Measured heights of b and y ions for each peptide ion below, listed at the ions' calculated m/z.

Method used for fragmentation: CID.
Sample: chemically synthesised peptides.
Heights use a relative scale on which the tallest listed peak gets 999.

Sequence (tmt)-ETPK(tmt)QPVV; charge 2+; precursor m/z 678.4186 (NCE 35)
Mz=314.207; intensity=20; ann=y3,
Mz=359.213; intensity=150; ann=b1,
Mz=442.266; intensity=10; ann=y4,
Mz=457.789; intensity=70; ann=b4^2+,
Mz=460.260; intensity=160; ann=b2,
Mz=499.316; intensity=30; ann=y7^2+,
Mz=521.818; intensity=549; ann=b5^2+,
Mz=570.345; intensity=140; ann=b6^2+,
Mz=619.879; intensity=999; ann=b7^2+,
Mz=799.524; intensity=10; ann=y5,
Mz=896.577; intensity=230; ann=y6,
Mz=914.571; intensity=50; ann=b4,
Mz=997.624; intensity=150; ann=y7,
Mz=1042.630; intensity=110; ann=b5

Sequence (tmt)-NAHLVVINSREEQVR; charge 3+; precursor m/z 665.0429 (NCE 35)
Mz=274.187; intensity=27; ann=y2,
Mz=276.658; intensity=386; ann=b3^2+,
Mz=333.200; intensity=759; ann=b4^2+,
Mz=344.213; intensity=186; ann=b1,
Mz=382.734; intensity=706; ann=b5^2+,
Mz=402.246; intensity=266; ann=y3,
Mz=415.250; intensity=280; ann=b2,
Mz=432.269; intensity=453; ann=b6^2+,
Mz=452.236; intensity=80; ann=y7^2+,
Mz=488.811; intensity=80; ann=b7^2+,
Mz=509.257; intensity=67; ann=y8^2+,
Mz=531.289; intensity=333; ann=y4,
Mz=545.832; intensity=80; ann=b8^2+,
Mz=552.309; intensity=639; ann=b3,
Mz=565.799; intensity=107; ann=y9^2+,
Mz=589.348; intensity=27; ann=b9^2+,
Mz=615.333; intensity=160; ann=y10^2+,
Mz=660.331; intensity=40; ann=y5,
Mz=667.399; intensity=27; ann=b10^2+,
Mz=721.410; intensity=240; ann=y12^2+,
Mz=731.920; intensity=373; ann=b11^2+,
Mz=764.462; intensity=186; ann=b5,
Mz=789.939; intensity=253; ann=y13^2+,
Mz=796.441; intensity=893; ann=b12^2+,
Mz=816.432; intensity=80; ann=y6,
Mz=825.458; intensity=306; ann=y14^2+,
Mz=860.471; intensity=999; ann=b13^2+,
Mz=863.530; intensity=107; ann=b6,
Mz=903.464; intensity=53; ann=y7,
Mz=910.005; intensity=839; ann=b14^2+,
Mz=976.614; intensity=80; ann=b7,
Mz=1017.507; intensity=13; ann=y8,
Mz=1090.657; intensity=27; ann=b8,
Mz=1177.689; intensity=13; ann=b9

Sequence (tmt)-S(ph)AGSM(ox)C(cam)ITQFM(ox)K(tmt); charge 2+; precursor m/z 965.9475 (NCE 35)
Mz=376.276; intensity=490; ann=y1,
Mz=397.169; intensity=300; ann=b1,
Mz=468.206; intensity=50; ann=b2,
Mz=506.789; intensity=10; ann=y6^2+,
Mz=523.311; intensity=200; ann=y2,
Mz=525.227; intensity=220; ann=b3,
Mz=612.259; intensity=70; ann=b4,
Mz=670.380; intensity=440; ann=y3,
Mz=732.348; intensity=10; ann=y10^2+,
Mz=759.295; intensity=150; ann=b5,
Mz=767.867; intensity=30; ann=y11^2+,
Mz=798.438; intensity=370; ann=y4,
Mz=899.486; intensity=999; ann=y5,
Mz=919.325; intensity=440; ann=b6,
Mz=1012.570; intensity=150; ann=y6,
Mz=1032.409; intensity=280; ann=b7,
Mz=1133.457; intensity=20; ann=b8,
Mz=1172.600; intensity=260; ann=y7,
Mz=1261.516; intensity=100; ann=b9,
Mz=1319.636; intensity=110; ann=y8,
Mz=1406.668; intensity=90; ann=y9,
Mz=1408.584; intensity=220; ann=b10,
Mz=1463.689; intensity=160; ann=y10,
Mz=1534.727; intensity=180; ann=y11,
Mz=1555.619; intensity=100; ann=b11

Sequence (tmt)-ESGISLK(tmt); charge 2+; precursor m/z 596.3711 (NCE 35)
Mz=345.242; intensity=20; ann=y4^2+,
Mz=359.213; intensity=460; ann=b1,
Mz=376.276; intensity=739; ann=y1,
Mz=417.268; intensity=20; ann=y6^2+,
Mz=446.245; intensity=320; ann=b2,
Mz=489.360; intensity=360; ann=y2,
Mz=503.266; intensity=410; ann=b3,
Mz=576.392; intensity=949; ann=y3,
Mz=616.350; intensity=579; ann=b4,
Mz=689.476; intensity=240; ann=y4,
Mz=703.382; intensity=370; ann=b5,
Mz=746.497; intensity=500; ann=y5,
Mz=816.466; intensity=430; ann=b6,
Mz=833.529; intensity=999; ann=y6

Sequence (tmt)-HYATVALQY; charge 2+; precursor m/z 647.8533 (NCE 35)
Mz=310.140; intensity=90; ann=y2,
Mz=351.692; intensity=20; ann=b4^2+,
Mz=401.226; intensity=120; ann=b5^2+,
Mz=423.224; intensity=60; ann=y3,
Mz=436.745; intensity=789; ann=b6^2+,
Mz=493.287; intensity=420; ann=b7^2+,
Mz=530.292; intensity=10; ann=b2,
Mz=557.316; intensity=999; ann=b8^2+,
Mz=593.329; intensity=10; ann=y5,
Mz=601.330; intensity=40; ann=b3,
Mz=694.377; intensity=10; ann=y6,
Mz=702.377; intensity=50; ann=b4,
Mz=801.446; intensity=210; ann=b5,
Mz=872.483; intensity=250; ann=b6,
Mz=985.567; intensity=350; ann=b7

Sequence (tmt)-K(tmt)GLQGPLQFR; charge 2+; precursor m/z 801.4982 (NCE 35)
Mz=450.246; intensity=69; ann=y3,
Mz=471.810; intensity=34; ann=b5^2+,
Mz=520.337; intensity=69; ann=b6^2+,
Mz=576.879; intensity=207; ann=b7^2+,
Mz=587.428; intensity=448; ann=b1,
Mz=640.908; intensity=999; ann=b8^2+,
Mz=644.450; intensity=138; ann=b2,
Mz=660.383; intensity=138; ann=y5,
Mz=714.442; intensity=241; ann=b9^2+,
Mz=717.404; intensity=448; ann=y6,
Mz=757.534; intensity=344; ann=b3,
Mz=845.463; intensity=103; ann=y7,
Mz=885.592; intensity=379; ann=b4,
Mz=942.614; intensity=207; ann=b5,
Mz=958.547; intensity=103; ann=y8,
Mz=1015.568; intensity=620; ann=y9,
Mz=1152.750; intensity=172; ann=b7,
Mz=1280.809; intensity=207; ann=b8,
Mz=1427.877; intensity=276; ann=b9

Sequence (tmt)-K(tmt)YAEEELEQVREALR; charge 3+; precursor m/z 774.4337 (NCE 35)
Mz=288.203; intensity=10; ann=y2,
Mz=294.218; intensity=20; ann=b1^2+,
Mz=322.696; intensity=10; ann=y5^2+,
Mz=359.240; intensity=110; ann=y3,
Mz=372.230; intensity=10; ann=y6^2+,
Mz=375.749; intensity=30; ann=b2^2+,
Mz=411.268; intensity=50; ann=b3^2+,
Mz=436.259; intensity=170; ann=y7^2+,
Mz=475.789; intensity=90; ann=b4^2+,
Mz=488.283; intensity=80; ann=y4,
Mz=500.780; intensity=60; ann=y8^2+,
Mz=540.310; intensity=150; ann=b5^2+,
Mz=557.322; intensity=410; ann=y9^2+,
Mz=587.428; intensity=180; ann=b1,
Mz=604.832; intensity=420; ann=b6^2+,
Mz=621.844; intensity=290; ann=y10^2+,
Mz=644.384; intensity=70; ann=y5,
Mz=661.374; intensity=160; ann=b7^2+,
Mz=686.365; intensity=300; ann=y11^2+,
Mz=725.895; intensity=330; ann=b8^2+,
Mz=743.452; intensity=509; ann=y6,
Mz=750.491; intensity=90; ann=b2,
Mz=750.886; intensity=20; ann=y12^2+,
Mz=786.405; intensity=20; ann=y13^2+,
Mz=789.924; intensity=160; ann=b9^2+,
Mz=821.529; intensity=50; ann=b3,
Mz=839.459; intensity=100; ann=b10^2+,
Mz=867.936; intensity=180; ann=y14^2+,
Mz=871.511; intensity=20; ann=y7,
Mz=917.509; intensity=150; ann=b11^2+,
Mz=950.571; intensity=190; ann=b4,
Mz=982.030; intensity=400; ann=b12^2+,
Mz=1000.553; intensity=30; ann=y8,
Mz=1017.549; intensity=350; ann=b13^2+,
Mz=1074.091; intensity=999; ann=b14^2+,
Mz=1079.614; intensity=150; ann=b5,
Mz=1113.637; intensity=10; ann=y9,
Mz=1208.656; intensity=150; ann=b6,
Mz=1242.680; intensity=10; ann=y10,
Mz=1321.740; intensity=10; ann=b7,
Mz=1371.723; intensity=10; ann=y11,
Mz=1450.783; intensity=80; ann=b8,
Mz=1578.842; intensity=10; ann=b9

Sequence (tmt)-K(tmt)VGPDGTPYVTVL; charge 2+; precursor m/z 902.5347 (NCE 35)
Mz=506.813; intensity=11; ann=b6^2+,
Mz=557.337; intensity=136; ann=b7^2+,
Mz=587.428; intensity=57; ann=b1,
Mz=605.863; intensity=23; ann=b8^2+,
Mz=686.497; intensity=68; ann=b2,
Mz=687.395; intensity=500; ann=b9^2+,
Mz=691.403; intensity=68; ann=y6,
Mz=736.929; intensity=999; ann=b10^2+,
Mz=743.518; intensity=34; ann=b3,
Mz=787.453; intensity=818; ann=b11^2+,
Mz=836.987; intensity=477; ann=b12^2+,
Mz=849.472; intensity=23; ann=y8,
Mz=955.598; intensity=431; ann=b5,
Mz=1012.619; intensity=23; ann=b6,
Mz=1113.667; intensity=272; ann=b7,
Mz=1118.573; intensity=23; ann=y11,
Mz=1217.641; intensity=11; ann=y12,
Mz=1373.783; intensity=34; ann=b9,
Mz=1472.851; intensity=45; ann=b10

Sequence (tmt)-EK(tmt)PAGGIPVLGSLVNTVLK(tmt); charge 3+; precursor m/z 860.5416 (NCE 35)
Mz=345.242; intensity=30; ann=y4^2+,
Mz=359.213; intensity=50; ann=b1,
Mz=376.276; intensity=410; ann=y1,
Mz=442.784; intensity=40; ann=b4^2+,
Mz=471.295; intensity=50; ann=b5^2+,
Mz=489.360; intensity=629; ann=y2,
Mz=499.805; intensity=120; ann=b6^2+,
Mz=551.855; intensity=10; ann=y8^2+,
Mz=556.347; intensity=619; ann=b7^2+,
Mz=580.366; intensity=20; ann=y9^2+,
Mz=588.428; intensity=290; ann=y3,
Mz=604.874; intensity=100; ann=b8^2+,
Mz=636.908; intensity=60; ann=y10^2+,
Mz=654.408; intensity=549; ann=b9^2+,
Mz=686.442; intensity=30; ann=y11^2+,
Mz=689.476; intensity=250; ann=y4,
Mz=710.950; intensity=480; ann=b10^2+,
Mz=716.471; intensity=150; ann=b2,
Mz=734.969; intensity=310; ann=y12^2+,
Mz=739.461; intensity=190; ann=b11^2+,
Mz=782.977; intensity=539; ann=b12^2+,
Mz=791.511; intensity=50; ann=y13^2+,
Mz=803.519; intensity=699; ann=y5,
Mz=813.523; intensity=100; ann=b3,
Mz=820.021; intensity=90; ann=y14^2+,
Mz=839.519; intensity=839; ann=b13^2+,
Mz=848.532; intensity=170; ann=y15^2+,
Mz=884.051; intensity=20; ann=y16^2+,
Mz=884.561; intensity=50; ann=b4,
Mz=889.053; intensity=999; ann=b14^2+,
Mz=902.587; intensity=470; ann=y6,
Mz=932.577; intensity=50; ann=y17^2+,
Mz=941.582; intensity=40; ann=b5,
Mz=946.074; intensity=230; ann=b15^2+,
Mz=996.598; intensity=410; ann=b16^2+,
Mz=998.604; intensity=50; ann=b6,
Mz=1015.671; intensity=130; ann=y7,
Mz=1046.133; intensity=599; ann=b17^2+,
Mz=1102.703; intensity=739; ann=y8,
Mz=1111.688; intensity=539; ann=b7,
Mz=1159.725; intensity=270; ann=y9,
Mz=1208.740; intensity=20; ann=b8,
Mz=1272.809; intensity=100; ann=y10,
Mz=1307.809; intensity=80; ann=b9,
Mz=1371.877; intensity=20; ann=y11,
Mz=1420.893; intensity=50; ann=b10,
Mz=1468.930; intensity=130; ann=y12,
Mz=1477.914; intensity=40; ann=b11,
Mz=1564.946; intensity=70; ann=b12,
Mz=1678.030; intensity=20; ann=b13

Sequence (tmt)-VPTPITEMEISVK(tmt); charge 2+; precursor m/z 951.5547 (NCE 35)
Mz=329.239; intensity=370; ann=b1,
Mz=376.276; intensity=210; ann=y1,
Mz=426.291; intensity=10; ann=b2,
Mz=475.344; intensity=140; ann=y2,
Mz=527.339; intensity=80; ann=b3,
Mz=562.376; intensity=230; ann=y3,
Mz=639.862; intensity=10; ann=y9^2+,
Mz=675.460; intensity=250; ann=y4,
Mz=688.389; intensity=80; ann=y10^2+,
Mz=737.476; intensity=70; ann=b5,
Mz=787.439; intensity=100; ann=y12^2+,
Mz=804.503; intensity=100; ann=y5,
Mz=838.524; intensity=40; ann=b6,
Mz=935.543; intensity=170; ann=y6,
Mz=967.566; intensity=70; ann=b7,
Mz=1064.586; intensity=70; ann=y7,
Mz=1098.607; intensity=40; ann=b8,
Mz=1165.634; intensity=180; ann=y8,
Mz=1227.649; intensity=140; ann=b9,
Mz=1278.718; intensity=20; ann=y9,
Mz=1340.733; intensity=80; ann=b10,
Mz=1375.770; intensity=220; ann=y10,
Mz=1427.765; intensity=50; ann=b11,
Mz=1476.818; intensity=20; ann=y11,
Mz=1526.834; intensity=70; ann=b12,
Mz=1573.871; intensity=999; ann=y12

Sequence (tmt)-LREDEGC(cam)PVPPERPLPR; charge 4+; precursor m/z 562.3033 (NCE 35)
Mz=175.119; intensity=20; ann=y1,
Mz=250.181; intensity=60; ann=b2^2+,
Mz=272.172; intensity=40; ann=y2,
Mz=314.703; intensity=70; ann=b3^2+,
Mz=319.708; intensity=170; ann=y5^2+,
Mz=321.191; intensity=40; ann=y8^3+,
Mz=343.254; intensity=40; ann=b1,
Mz=372.216; intensity=929; ann=b4^2+,
Mz=386.565; intensity=20; ann=y10^3+,
Mz=432.756; intensity=50; ann=y7^2+,
Mz=436.737; intensity=210; ann=b5^2+,
Mz=439.908; intensity=20; ann=y11^3+,
Mz=465.248; intensity=90; ann=b6^2+,
Mz=481.283; intensity=539; ann=y8^2+,
Mz=482.309; intensity=340; ann=y4,
Mz=499.355; intensity=40; ann=b2,
Mz=501.929; intensity=20; ann=y13^3+,
Mz=530.817; intensity=669; ann=y9^2+,
Mz=540.272; intensity=180; ann=y14^3+,
Mz=545.263; intensity=999; ann=b7^2+,
Mz=579.343; intensity=470; ann=y10^2+,
Mz=583.286; intensity=10; ann=y15^3+,
Mz=588.968; intensity=250; ann=b13^3+,
Mz=593.790; intensity=170; ann=b8^2+,
Mz=621.319; intensity=70; ann=b14^3+,
Mz=628.398; intensity=20; ann=b3,
Mz=635.320; intensity=50; ann=y16^3+,
Mz=638.410; intensity=50; ann=y5,
Mz=643.324; intensity=430; ann=b9^2+,
Mz=659.014; intensity=50; ann=b15^3+,
Mz=659.358; intensity=170; ann=y11^2+,
Mz=687.869; intensity=370; ann=y12^2+,
Mz=691.850; intensity=180; ann=b10^2+,
Mz=740.377; intensity=10; ann=b11^2+,
Mz=743.425; intensity=190; ann=b4,
Mz=752.390; intensity=839; ann=y13^2+,
Mz=804.898; intensity=70; ann=b12^2+,
Mz=809.904; intensity=40; ann=y14^2+,
Mz=864.505; intensity=20; ann=y7,
Mz=874.425; intensity=30; ann=y15^2+,
Mz=961.558; intensity=50; ann=y8,
Mz=1089.520; intensity=10; ann=b7,
Mz=1285.641; intensity=20; ann=b9

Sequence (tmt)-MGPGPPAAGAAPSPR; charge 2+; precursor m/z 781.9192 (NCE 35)
Mz=272.172; intensity=50; ann=y2,
Mz=359.204; intensity=30; ann=y3,
Mz=361.211; intensity=470; ann=b1,
Mz=399.217; intensity=20; ann=y9^2+,
Mz=418.232; intensity=609; ann=b2,
Mz=456.257; intensity=210; ann=y4,
Mz=496.270; intensity=170; ann=y11^2+,
Mz=515.285; intensity=70; ann=b3,
Mz=527.294; intensity=150; ann=y5,
Mz=572.306; intensity=450; ann=b4,
Mz=573.307; intensity=140; ann=y13^2+,
Mz=598.331; intensity=50; ann=y6,
Mz=601.817; intensity=70; ann=y14^2+,
Mz=655.352; intensity=220; ann=y7,
Mz=669.359; intensity=40; ann=b5,
Mz=726.389; intensity=290; ann=y8,
Mz=766.412; intensity=70; ann=b6,
Mz=797.426; intensity=80; ann=y9,
Mz=837.449; intensity=170; ann=b7,
Mz=894.479; intensity=230; ann=y10,
Mz=908.486; intensity=180; ann=b8,
Mz=965.508; intensity=140; ann=b9,
Mz=991.532; intensity=709; ann=y11,
Mz=1036.545; intensity=330; ann=b10,
Mz=1048.553; intensity=250; ann=y12,
Mz=1107.582; intensity=609; ann=b11,
Mz=1145.606; intensity=859; ann=y13,
Mz=1202.628; intensity=999; ann=y14,
Mz=1204.635; intensity=50; ann=b12,
Mz=1291.667; intensity=160; ann=b13,
Mz=1388.719; intensity=60; ann=b14

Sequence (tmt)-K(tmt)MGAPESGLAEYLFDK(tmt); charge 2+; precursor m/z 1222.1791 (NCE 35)
Mz=376.276; intensity=559; ann=y1,
Mz=491.303; intensity=170; ann=y2,
Mz=587.428; intensity=519; ann=b1,
Mz=608.842; intensity=80; ann=b8^2+,
Mz=638.371; intensity=260; ann=y3,
Mz=665.384; intensity=70; ann=b9^2+,
Mz=700.902; intensity=130; ann=b10^2+,
Mz=718.469; intensity=260; ann=b2,
Mz=750.893; intensity=20; ann=y11^2+,
Mz=751.455; intensity=230; ann=y4,
Mz=765.424; intensity=350; ann=b11^2+,
Mz=775.490; intensity=400; ann=b3,
Mz=834.938; intensity=20; ann=y13^2+,
Mz=846.527; intensity=999; ann=b4,
Mz=903.497; intensity=160; ann=b13^2+,
Mz=914.518; intensity=410; ann=y5,
Mz=928.969; intensity=20; ann=y15^2+,
Mz=943.580; intensity=40; ann=b5,
Mz=977.031; intensity=70; ann=b14^2+,
Mz=1034.545; intensity=410; ann=b15^2+,
Mz=1043.561; intensity=210; ann=y6,
Mz=1072.623; intensity=420; ann=b6,
Mz=1114.598; intensity=210; ann=y7,
Mz=1159.655; intensity=150; ann=b7,
Mz=1227.682; intensity=10; ann=y8,
Mz=1284.704; intensity=150; ann=y9,
Mz=1329.760; intensity=150; ann=b9,
Mz=1371.736; intensity=290; ann=y10,
Mz=1400.797; intensity=160; ann=b10,
Mz=1500.778; intensity=30; ann=y11,
Mz=1529.840; intensity=330; ann=b11,
Mz=1597.831; intensity=719; ann=y12,
Mz=1668.868; intensity=80; ann=y13,
Mz=1692.903; intensity=180; ann=b12,
Mz=1725.890; intensity=190; ann=y14,
Mz=1805.987; intensity=130; ann=b13,
Mz=1856.930; intensity=160; ann=y15,
Mz=1953.056; intensity=80; ann=b14

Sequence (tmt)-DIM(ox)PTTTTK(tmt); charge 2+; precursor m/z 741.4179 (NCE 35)
Mz=345.197; intensity=460; ann=b1,
Mz=376.276; intensity=150; ann=y1,
Mz=439.263; intensity=10; ann=y6^2+,
Mz=458.281; intensity=460; ann=b2,
Mz=477.323; intensity=140; ann=y2,
Mz=512.781; intensity=10; ann=y7^2+,
Mz=578.371; intensity=140; ann=y3,
Mz=605.317; intensity=460; ann=b3,
Mz=679.419; intensity=160; ann=y4,
Mz=702.369; intensity=70; ann=b4,
Mz=780.466; intensity=60; ann=y5,
Mz=803.417; intensity=40; ann=b5,
Mz=877.519; intensity=999; ann=y6,
Mz=904.465; intensity=50; ann=b6,
Mz=1005.512; intensity=40; ann=b7,
Mz=1024.555; intensity=220; ann=y7,
Mz=1106.560; intensity=40; ann=b8,
Mz=1137.639; intensity=110; ann=y8